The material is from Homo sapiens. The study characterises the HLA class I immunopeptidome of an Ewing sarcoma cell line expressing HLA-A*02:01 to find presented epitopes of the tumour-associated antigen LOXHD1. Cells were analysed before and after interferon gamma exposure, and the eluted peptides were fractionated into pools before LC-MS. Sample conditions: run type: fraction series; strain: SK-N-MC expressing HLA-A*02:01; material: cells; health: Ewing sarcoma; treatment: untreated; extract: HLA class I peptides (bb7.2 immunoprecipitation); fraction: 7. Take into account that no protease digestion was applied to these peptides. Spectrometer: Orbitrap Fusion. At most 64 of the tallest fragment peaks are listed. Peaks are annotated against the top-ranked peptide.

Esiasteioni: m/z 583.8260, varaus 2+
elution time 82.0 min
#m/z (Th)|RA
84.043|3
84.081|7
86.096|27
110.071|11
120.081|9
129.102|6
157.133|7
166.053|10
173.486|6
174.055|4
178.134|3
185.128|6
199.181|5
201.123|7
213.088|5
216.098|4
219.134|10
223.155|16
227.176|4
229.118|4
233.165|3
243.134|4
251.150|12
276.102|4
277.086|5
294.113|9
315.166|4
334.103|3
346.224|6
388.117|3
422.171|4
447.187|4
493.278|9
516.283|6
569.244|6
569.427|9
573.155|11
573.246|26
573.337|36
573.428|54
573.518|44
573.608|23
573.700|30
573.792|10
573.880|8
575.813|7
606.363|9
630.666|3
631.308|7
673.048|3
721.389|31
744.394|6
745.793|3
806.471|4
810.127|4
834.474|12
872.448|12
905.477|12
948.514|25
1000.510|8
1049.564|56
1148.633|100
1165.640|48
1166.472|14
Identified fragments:
y2	219.134
b2	251.150
b4	493.278
b5	606.363
b6	721.389
b7	834.474
b8	948.514
b9	1049.564
y2-H2O	201.123
y3-H2O	315.166
b3-H2O	346.224
b9-H2O(2+)	516.283
a2	223.155
E-H2O immonium	84.043
L/I immonium	86.096
H immonium	110.071
Possible sequences: {"HIIEIDLNTV": "near certain, 99%"}
Chemical formula: C52H87N13O17 | Error: +2.7 ppm | Cleavages seen: 7 of 9 | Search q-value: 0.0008 | Protein: PAN2-PAN3 deadenylation complex catalytic subunit PAN2 (PAN2, Q504Q3) | Residues: 177-186 | Observed mass: 1165.637 Da | Residues the ladder does not order: H1-I2, I3-E4